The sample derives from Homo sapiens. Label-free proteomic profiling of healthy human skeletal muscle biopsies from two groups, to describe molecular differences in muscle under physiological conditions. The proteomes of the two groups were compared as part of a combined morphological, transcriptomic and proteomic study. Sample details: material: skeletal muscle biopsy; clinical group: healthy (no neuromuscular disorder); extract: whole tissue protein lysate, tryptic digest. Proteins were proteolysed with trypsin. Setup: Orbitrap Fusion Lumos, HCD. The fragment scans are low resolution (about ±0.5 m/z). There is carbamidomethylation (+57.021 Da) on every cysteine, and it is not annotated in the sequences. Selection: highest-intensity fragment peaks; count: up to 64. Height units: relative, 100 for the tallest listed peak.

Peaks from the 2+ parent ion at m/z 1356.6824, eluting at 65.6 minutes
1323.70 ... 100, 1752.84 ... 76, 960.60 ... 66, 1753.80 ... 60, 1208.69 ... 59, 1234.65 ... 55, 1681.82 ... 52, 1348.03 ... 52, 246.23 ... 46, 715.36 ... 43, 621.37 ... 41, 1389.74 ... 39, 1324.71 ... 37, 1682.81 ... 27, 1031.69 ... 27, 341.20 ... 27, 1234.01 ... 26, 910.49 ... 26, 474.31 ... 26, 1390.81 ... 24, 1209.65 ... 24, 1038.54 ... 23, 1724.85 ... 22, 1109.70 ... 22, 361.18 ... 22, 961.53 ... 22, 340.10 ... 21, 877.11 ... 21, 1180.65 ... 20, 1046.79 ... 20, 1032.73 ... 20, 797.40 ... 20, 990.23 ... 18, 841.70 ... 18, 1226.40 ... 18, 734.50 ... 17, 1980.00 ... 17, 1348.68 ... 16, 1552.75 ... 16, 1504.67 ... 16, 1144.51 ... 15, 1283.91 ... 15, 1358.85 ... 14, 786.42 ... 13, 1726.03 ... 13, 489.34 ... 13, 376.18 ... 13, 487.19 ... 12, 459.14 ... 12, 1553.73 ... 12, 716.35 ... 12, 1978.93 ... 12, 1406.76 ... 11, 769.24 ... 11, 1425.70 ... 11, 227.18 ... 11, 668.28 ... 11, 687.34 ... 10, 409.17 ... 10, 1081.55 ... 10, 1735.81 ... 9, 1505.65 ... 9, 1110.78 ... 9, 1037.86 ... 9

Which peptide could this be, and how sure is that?
PSRPTEEIQAVDTQEAPEIFLDVK, confident, 99%

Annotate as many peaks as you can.
mz,ion
246.23,y2
341.20,b3
361.18,y3
474.31,y4
621.37,y5
668.28,b6
734.50,y6
797.40,b7
877.11,b16²⁺
910.49,b8
960.60,y8
961.53,y8+i
990.23,b18²⁺
1031.69,y9
1032.73,y9+i
1038.54,b9
1081.55,a10
1109.70,b10
1110.78,b10+i
1180.65,a11
1208.69,b11
1209.65,b11+i
1323.70,b12
1324.71,b12+i
1348.03,precursor-H2O²⁺
1348.68,precursor-NH3²⁺
1389.74,y12
1390.81,y12+i
1406.76,b13-H2O
1504.67,y13
1505.65,y13+i
1552.75,b14
1553.73,b14+i
1681.82,b15
1682.81,b15+i
1724.85,a16
1735.81,b16-NH3
1752.84,b16
1753.80,b16+i
1978.93,b18
1980.00,b18+i